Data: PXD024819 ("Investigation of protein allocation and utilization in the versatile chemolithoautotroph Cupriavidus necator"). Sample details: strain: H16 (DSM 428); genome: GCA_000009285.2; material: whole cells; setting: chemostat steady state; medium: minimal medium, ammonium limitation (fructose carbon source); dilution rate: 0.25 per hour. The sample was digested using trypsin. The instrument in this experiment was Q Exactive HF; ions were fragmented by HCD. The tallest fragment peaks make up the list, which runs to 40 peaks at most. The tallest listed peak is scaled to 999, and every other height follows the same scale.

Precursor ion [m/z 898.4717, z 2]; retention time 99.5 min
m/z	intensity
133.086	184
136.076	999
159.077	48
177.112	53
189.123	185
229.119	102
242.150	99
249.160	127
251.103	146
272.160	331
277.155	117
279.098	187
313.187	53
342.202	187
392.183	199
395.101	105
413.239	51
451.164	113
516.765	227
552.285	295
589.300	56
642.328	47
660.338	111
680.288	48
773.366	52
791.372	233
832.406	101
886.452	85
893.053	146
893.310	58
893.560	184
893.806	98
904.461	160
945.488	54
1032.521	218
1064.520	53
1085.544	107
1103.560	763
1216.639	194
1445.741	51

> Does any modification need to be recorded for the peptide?
Yes. Mods: oxidation on M6.

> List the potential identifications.
  SALLGM[Oxidation]AMLQAILDYLG (prob. 0.99)

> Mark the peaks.
ion	m/z
y2 +LG	189.12
b2 +SA	159.08
b3 +L	272.16
b6 +LGM[Oxidation]	589.30
b7 +A	660.34
b8 +M	791.37
b9 +L	904.46
b10 +Q	1032.52
b11 +A	1103.56
b12 +I	1216.64
b7-H2O	642.33
b8-H2O	773.37
b9-H2O	886.45
b11-H2O	1085.54
int(LD)	229.12
int(LQ)	242.15
int(YL-CO)	249.16
int(DY-CO)	251.10
int(YL)	277.16
int(DY)	279.10
int(LQA)	313.19
int(ILD)	342.20
int(LDY)	392.18
int(AILD)	413.24
imm Y	136.08

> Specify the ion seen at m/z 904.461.
The peak at m/z 904.461 is the ion b9, which here means the first 9 residues (SALLGMAML), charge 1+.

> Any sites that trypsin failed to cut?
None present.